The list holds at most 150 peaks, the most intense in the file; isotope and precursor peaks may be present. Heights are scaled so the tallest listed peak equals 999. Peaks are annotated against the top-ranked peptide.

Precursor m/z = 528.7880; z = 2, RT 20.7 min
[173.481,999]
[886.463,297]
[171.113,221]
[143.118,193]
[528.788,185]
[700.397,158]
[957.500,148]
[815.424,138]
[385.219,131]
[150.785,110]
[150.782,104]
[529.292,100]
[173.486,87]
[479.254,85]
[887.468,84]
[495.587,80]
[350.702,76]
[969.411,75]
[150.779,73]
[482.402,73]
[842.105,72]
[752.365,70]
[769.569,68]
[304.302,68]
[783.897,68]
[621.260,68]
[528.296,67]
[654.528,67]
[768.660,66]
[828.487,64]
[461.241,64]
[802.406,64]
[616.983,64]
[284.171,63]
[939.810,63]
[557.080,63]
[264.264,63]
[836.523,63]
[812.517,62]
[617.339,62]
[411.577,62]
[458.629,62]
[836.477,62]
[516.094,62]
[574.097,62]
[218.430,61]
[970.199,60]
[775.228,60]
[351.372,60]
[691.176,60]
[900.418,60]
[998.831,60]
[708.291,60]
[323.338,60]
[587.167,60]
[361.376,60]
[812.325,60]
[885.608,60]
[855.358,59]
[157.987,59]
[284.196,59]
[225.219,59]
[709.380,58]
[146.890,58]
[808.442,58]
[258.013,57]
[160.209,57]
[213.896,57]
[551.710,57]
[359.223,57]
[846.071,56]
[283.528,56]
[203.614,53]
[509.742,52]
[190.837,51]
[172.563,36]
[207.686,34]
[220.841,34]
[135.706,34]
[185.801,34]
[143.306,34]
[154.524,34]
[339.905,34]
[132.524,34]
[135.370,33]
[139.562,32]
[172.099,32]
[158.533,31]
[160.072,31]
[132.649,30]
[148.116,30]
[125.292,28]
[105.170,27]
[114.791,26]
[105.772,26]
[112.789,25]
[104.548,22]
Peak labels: y2 +HK at 284.171; y3 +T at 385.219; y6 +TTI at 700.397; y6^2 at 350.702; y7 +D at 815.424; y8 +A at 886.463; y9 +A at 957.500; y9^2 at 479.254; b2 +VA at 171.113; a2 at 143.118; precursor^2 at 528.788; precursor^2 iso1 at 529.292; y8 iso1 at 887.468
Sequence: VAADTTITHK (near certain, 99%)
Modified residues: none
Molecular formula: C45H77N13O16
Cleavages seen: 6 of 9
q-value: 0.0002
Species: Chlamydomonas reinhardtii
Neutral mass: 1055.561 Da
Stretches of unproven order: T5-I7, H9-K10

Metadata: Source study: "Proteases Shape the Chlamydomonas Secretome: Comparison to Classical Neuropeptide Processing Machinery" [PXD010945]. The sample was sourced from Chlamydomonas reinhardtii. Soluble secretome of mating Chlamydomonas reinhardtii gametes (plus and minus mixed) was analysed to find proteases and cleaved extracellular matrix proteins such as pherophorins. Proteins were fractionated by SDS-PAGE gel slices and identified by LC-MS/MS. Runs are replicate secretome preparations without a comparison between conditions. Sample details: material: soluble secretome of mating gametes; extract: SDS-PAGE gel slice, tryptic digest. Cleaved with trypsin. Precursors were fragmented using HCD; instrument: Orbitrap Fusion.